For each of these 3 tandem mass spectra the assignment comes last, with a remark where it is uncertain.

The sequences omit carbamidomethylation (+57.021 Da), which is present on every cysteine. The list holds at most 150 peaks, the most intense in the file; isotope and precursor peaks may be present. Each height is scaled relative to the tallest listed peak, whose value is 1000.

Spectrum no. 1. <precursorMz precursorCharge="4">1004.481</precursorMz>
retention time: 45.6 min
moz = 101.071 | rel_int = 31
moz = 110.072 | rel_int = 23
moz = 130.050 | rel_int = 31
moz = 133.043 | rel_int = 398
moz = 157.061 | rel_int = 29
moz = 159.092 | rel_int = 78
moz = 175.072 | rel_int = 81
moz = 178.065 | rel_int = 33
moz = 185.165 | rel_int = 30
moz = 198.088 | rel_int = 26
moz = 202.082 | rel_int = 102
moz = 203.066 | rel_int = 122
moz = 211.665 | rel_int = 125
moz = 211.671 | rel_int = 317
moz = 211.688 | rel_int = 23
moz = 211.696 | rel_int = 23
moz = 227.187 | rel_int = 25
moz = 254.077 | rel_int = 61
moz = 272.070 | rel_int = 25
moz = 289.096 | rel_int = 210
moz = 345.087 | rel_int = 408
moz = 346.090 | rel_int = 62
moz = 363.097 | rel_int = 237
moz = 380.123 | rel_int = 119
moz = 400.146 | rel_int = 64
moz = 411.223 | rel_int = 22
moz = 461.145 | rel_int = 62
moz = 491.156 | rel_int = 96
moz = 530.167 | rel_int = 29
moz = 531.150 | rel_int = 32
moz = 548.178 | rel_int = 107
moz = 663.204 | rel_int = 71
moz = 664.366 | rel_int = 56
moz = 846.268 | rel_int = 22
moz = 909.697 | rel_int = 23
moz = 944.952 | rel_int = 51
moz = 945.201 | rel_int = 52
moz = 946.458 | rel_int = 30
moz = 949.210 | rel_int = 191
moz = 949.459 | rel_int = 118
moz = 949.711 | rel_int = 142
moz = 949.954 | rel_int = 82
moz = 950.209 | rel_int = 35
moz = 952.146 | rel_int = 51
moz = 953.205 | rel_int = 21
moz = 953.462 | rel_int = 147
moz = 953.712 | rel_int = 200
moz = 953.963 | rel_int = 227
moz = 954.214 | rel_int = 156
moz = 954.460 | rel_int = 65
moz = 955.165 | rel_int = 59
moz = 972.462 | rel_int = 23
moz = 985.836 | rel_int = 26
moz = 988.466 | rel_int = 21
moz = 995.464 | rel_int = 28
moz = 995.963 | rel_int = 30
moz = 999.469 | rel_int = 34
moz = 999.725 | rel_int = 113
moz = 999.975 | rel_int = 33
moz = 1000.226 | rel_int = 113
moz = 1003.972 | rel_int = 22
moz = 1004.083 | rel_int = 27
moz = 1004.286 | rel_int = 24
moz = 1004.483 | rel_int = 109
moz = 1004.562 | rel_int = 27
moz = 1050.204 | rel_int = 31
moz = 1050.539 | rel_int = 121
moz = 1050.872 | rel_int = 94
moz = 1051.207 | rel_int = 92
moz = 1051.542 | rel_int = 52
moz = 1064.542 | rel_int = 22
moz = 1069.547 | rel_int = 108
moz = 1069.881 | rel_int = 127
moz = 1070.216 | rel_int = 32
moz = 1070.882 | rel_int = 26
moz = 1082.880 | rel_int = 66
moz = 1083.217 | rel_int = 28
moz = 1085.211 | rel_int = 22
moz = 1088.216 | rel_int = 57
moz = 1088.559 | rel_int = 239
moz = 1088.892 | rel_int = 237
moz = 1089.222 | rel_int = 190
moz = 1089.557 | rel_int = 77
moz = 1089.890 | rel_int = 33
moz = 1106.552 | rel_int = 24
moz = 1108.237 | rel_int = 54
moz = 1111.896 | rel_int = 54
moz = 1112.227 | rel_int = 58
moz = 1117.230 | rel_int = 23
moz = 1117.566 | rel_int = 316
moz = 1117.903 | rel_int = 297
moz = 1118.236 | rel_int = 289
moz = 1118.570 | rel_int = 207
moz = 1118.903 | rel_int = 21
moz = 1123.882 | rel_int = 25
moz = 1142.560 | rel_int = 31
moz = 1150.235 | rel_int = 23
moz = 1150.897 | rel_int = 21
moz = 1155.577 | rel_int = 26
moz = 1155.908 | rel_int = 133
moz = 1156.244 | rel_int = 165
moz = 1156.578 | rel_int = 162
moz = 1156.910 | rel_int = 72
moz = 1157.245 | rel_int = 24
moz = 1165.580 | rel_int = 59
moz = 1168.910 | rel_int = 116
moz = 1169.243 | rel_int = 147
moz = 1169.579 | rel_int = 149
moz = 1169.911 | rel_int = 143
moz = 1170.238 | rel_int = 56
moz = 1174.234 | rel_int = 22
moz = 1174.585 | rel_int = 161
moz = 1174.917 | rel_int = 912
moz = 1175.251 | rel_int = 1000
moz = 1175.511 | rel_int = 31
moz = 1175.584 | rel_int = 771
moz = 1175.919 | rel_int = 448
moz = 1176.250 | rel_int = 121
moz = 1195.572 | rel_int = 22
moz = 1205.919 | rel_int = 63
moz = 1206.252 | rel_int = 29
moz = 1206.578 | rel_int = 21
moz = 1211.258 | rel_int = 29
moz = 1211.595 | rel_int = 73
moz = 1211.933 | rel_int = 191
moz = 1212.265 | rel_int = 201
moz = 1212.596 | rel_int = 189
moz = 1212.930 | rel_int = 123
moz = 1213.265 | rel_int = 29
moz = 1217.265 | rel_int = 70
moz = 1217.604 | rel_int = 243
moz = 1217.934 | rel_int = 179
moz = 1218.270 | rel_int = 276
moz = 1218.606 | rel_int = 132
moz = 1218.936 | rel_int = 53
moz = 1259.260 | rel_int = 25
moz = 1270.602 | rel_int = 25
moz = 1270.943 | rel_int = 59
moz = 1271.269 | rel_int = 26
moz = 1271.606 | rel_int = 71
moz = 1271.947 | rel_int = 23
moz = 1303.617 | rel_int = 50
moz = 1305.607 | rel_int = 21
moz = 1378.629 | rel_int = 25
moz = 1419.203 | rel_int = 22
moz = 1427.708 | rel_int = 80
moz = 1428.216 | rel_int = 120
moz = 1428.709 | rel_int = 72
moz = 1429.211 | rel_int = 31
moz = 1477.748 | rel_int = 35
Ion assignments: 101.071 is Imm-Q; 110.072 is Imm-H; 133.043 is Imm-C(cam); 159.092 is Imm-W; 175.072 is a2; 203.066 is b2; 345.087 is b3-H2O; 346.090 is b3-H2O isotope; 363.097 is b3; 946.458 is y9; 952.146 is y26+++; 953.963 is y36++++; 954.214 is y36++++ isotope; 954.460 is y36++++ 2nd isotope; 1271.606 is y36+++; 1271.947 is y36+++ isotope; 1419.203 is y26-NH3++; 1427.708 is y26++; 1428.216 is y26++ isotope; 1428.709 is y26++ 2nd isotope; 1429.211 is y26++ 3rd isotope
Best match: DSCKGDSGGPLSCHIDGVWIQTGVVSWGLECGKSLPGV
Match probability: 0.60

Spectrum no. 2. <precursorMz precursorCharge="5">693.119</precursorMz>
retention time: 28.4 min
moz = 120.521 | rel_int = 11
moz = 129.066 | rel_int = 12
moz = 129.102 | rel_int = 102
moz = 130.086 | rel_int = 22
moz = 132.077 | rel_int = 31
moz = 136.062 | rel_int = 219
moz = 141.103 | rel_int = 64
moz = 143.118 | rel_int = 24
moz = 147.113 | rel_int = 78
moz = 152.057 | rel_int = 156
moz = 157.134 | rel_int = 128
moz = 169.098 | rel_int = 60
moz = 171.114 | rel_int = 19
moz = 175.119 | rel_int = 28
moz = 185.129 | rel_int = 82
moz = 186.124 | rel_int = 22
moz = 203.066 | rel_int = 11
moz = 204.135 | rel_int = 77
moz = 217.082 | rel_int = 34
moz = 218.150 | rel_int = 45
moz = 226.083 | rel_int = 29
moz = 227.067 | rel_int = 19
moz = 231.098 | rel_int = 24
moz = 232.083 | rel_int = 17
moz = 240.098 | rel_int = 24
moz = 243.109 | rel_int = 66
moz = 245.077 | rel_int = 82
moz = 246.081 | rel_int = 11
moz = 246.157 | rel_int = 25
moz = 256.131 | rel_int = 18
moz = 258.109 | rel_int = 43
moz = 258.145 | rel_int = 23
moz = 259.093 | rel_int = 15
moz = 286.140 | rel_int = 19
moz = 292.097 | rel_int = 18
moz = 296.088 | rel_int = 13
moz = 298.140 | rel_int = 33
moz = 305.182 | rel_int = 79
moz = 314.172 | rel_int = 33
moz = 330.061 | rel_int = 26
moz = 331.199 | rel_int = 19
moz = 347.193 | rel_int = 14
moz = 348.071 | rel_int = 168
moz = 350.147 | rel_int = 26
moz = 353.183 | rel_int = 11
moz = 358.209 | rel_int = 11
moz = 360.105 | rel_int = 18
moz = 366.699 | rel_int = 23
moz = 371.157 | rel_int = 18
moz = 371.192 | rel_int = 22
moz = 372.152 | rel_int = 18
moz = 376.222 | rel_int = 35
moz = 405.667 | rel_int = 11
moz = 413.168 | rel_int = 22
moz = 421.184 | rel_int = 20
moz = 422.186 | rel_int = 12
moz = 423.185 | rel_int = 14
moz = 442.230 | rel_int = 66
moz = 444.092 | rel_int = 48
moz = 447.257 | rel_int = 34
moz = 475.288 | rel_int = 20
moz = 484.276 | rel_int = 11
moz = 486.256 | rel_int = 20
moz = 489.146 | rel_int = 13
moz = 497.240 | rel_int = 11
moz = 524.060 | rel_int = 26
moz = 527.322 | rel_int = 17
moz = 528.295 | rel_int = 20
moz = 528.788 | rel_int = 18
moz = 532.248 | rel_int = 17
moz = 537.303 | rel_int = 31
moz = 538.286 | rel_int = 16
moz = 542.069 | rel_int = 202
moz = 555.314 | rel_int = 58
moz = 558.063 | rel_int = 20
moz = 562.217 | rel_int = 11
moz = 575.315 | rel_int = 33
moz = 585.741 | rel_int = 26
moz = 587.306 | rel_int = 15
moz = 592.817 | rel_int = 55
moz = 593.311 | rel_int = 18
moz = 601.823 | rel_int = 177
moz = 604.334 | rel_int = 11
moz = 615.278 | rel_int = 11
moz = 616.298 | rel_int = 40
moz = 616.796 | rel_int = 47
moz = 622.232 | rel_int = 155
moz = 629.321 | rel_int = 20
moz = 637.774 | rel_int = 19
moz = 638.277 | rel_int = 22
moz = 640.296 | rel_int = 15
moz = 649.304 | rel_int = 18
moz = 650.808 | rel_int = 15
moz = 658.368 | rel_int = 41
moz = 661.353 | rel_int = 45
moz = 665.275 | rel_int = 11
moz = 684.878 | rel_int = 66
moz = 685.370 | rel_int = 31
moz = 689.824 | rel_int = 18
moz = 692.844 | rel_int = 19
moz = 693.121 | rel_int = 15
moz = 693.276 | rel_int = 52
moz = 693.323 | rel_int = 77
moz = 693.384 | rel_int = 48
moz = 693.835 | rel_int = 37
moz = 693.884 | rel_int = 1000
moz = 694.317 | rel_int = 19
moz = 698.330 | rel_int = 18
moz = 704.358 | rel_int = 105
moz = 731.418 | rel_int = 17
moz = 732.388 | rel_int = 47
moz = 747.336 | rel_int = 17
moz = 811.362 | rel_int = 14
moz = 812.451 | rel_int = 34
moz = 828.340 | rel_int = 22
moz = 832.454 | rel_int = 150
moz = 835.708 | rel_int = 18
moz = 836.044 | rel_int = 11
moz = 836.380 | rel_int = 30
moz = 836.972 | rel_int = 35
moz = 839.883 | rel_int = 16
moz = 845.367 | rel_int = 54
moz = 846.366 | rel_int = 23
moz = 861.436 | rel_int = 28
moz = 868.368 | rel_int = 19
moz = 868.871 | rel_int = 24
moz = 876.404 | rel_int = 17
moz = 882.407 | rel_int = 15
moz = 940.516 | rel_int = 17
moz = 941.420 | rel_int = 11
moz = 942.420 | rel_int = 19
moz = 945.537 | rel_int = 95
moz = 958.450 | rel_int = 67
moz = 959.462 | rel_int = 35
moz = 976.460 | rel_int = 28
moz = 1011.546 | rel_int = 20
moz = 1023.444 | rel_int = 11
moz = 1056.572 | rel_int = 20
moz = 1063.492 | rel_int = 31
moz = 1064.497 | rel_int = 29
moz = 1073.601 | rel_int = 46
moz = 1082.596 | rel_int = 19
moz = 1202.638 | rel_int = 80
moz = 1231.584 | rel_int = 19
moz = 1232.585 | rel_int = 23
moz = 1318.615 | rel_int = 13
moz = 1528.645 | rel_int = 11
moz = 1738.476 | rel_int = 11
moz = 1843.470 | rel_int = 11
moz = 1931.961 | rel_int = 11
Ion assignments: 129.102 is y1-H2O; 130.086 is y1-NH3; 147.113 is y1; 218.150 is y2; 226.083 is b2-NH3; 243.109 is b2; 347.193 is y3; 366.699 is y7++; 372.152 is b3; 423.185 is b7++; 475.288 is y4; 532.248 is y10++; 587.306 is y5-NH3; 604.334 is y5; 616.298 is y12++; 616.796 is y12++ isotope; 650.808 is y13-H2O++; 661.353 is y6; 693.121 is parent^5; 698.330 is y20+++; 732.388 is y7; 828.340 is b7-NH3; 845.367 is b7; 846.366 is b7 isotope; 861.436 is y8; 941.420 is b8-NH3; 958.450 is b8; 959.462 is b8 isotope; 976.460 is y9; 1063.492 is y10; 1064.497 is y10 isotope; 1231.584 is y12; 1232.585 is y12 isotope; 1318.615 is y13
Best match: NQETKEDLPAENGETKTEESPASDEAGEKEAK
Match probability: 0.90

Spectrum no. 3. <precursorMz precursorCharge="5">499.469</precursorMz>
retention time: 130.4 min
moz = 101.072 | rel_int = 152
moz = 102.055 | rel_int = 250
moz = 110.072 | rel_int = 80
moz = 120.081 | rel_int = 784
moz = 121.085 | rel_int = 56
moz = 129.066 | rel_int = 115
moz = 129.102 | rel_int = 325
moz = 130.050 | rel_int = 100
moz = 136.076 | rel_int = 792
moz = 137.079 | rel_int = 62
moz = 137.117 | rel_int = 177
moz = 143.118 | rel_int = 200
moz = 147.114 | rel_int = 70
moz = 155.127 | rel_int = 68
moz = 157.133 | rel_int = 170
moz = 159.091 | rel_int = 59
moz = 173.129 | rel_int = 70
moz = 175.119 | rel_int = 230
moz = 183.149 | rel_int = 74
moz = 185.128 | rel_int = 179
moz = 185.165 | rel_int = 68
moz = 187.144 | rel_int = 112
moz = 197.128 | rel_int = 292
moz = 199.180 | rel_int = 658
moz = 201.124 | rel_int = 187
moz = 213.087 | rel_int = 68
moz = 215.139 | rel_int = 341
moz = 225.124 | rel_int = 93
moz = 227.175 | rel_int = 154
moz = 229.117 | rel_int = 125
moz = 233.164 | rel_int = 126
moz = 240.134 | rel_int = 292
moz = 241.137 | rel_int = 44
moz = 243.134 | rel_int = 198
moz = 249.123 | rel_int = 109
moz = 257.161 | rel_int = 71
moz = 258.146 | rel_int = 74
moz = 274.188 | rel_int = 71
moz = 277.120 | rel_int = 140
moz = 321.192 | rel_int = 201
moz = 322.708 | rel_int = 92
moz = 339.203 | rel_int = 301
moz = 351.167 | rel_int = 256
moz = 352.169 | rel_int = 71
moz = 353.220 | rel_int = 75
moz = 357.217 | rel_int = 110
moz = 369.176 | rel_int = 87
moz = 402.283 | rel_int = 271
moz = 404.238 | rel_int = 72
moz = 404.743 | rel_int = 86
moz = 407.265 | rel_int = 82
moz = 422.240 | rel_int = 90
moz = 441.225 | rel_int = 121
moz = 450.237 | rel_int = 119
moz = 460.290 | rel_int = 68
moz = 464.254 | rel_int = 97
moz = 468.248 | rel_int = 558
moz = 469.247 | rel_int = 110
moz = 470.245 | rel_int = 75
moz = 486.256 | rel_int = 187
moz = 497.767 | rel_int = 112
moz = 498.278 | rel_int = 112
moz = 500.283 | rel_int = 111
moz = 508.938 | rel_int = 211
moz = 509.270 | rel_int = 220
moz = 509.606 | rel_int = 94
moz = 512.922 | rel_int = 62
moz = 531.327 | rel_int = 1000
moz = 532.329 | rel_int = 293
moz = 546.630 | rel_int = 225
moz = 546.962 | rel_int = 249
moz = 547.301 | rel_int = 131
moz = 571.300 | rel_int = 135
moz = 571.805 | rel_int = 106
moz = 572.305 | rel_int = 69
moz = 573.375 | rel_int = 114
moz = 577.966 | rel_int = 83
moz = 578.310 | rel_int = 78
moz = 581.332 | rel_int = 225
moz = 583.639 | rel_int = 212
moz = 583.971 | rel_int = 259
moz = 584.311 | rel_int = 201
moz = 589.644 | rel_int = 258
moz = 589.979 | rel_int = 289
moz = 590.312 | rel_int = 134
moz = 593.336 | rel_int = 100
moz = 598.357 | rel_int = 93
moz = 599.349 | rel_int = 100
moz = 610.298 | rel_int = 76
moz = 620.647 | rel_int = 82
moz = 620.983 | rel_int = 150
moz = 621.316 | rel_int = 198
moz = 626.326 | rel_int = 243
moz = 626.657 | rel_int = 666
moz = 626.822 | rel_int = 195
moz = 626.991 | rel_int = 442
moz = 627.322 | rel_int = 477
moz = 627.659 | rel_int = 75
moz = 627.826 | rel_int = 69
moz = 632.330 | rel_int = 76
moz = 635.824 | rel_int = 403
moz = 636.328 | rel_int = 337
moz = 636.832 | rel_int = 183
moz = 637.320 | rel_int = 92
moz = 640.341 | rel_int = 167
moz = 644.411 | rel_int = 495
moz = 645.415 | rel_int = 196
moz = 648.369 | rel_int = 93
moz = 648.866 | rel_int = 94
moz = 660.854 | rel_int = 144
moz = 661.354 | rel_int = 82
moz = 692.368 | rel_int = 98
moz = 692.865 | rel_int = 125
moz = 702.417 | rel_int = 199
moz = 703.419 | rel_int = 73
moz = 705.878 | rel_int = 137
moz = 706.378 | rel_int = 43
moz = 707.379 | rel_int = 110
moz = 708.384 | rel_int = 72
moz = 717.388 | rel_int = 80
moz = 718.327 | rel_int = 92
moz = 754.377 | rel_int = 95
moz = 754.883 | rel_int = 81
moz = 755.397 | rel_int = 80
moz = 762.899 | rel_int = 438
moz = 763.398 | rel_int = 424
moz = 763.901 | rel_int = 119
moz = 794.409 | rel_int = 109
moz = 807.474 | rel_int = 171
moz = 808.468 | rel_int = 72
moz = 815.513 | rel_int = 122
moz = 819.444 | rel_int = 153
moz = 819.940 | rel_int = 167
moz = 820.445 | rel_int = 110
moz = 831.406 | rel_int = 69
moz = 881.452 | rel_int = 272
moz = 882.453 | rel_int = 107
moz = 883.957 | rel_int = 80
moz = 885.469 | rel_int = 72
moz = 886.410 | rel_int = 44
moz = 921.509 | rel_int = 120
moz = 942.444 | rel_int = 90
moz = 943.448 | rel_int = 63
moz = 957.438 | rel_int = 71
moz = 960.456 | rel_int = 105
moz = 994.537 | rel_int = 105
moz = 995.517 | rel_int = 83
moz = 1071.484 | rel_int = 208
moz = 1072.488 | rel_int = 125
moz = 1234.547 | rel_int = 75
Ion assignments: 101.072 is Imm-Q; 102.055 is a1; 120.081 is Imm-F; 121.085 is Imm-F isotope; 136.076 is Imm-Y; 137.079 is Imm-Y isotope; 175.119 is y1; 201.124 is int VE-CO; 215.139 is int EL-CO; 225.124 is int EL-H2O; 229.117 is int VE; 240.134 is b2-H2O; 241.137 is b2-H2O isotope; 243.134 is int EL; 257.161 is y2-NH3; 258.146 is b2; 274.188 is y2; 322.708 is y5++; 339.203 is b3-H2O; 357.217 is b3; 402.283 is y3; 404.238 is y6++; 468.248 is b4-H2O; 469.247 is b4-H2O isotope; 486.256 is b4; 508.938 is y12+++; 509.270 is y12+++ isotope; 509.606 is y12+++ 2nd isotope; 531.327 is y4; 532.329 is y4 isotope; 546.630 is y13+++; 546.962 is y13+++ isotope; 547.301 is y13+++ 2nd isotope; 581.332 is b5-H2O; 589.644 is y14+++; 589.979 is y14+++ isotope; 590.312 is y14+++ 2nd isotope; 599.349 is b5; 632.330 is y15+++; 644.411 is y5; 645.415 is y5 isotope; 648.369 is y10++; 648.866 is y10++ isotope; 705.878 is y11++; 706.378 is y11++ isotope; 754.377 is y12-NH3++; 754.883 is y12-NH3++ isotope; 762.899 is y12++; 763.398 is y12++ isotope; 763.901 is y12++ 2nd isotope; 807.474 is y6; 819.444 is y13++; 819.940 is y13++ isotope; 820.445 is y13++ 2nd isotope; 883.957 is y14++; 921.509 is y7
Best match: EKVELQELNDRFANYIEKVR
Match probability: 0.99

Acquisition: The sample was taken from Homo sapiens. Precursor fragmentation: HCD.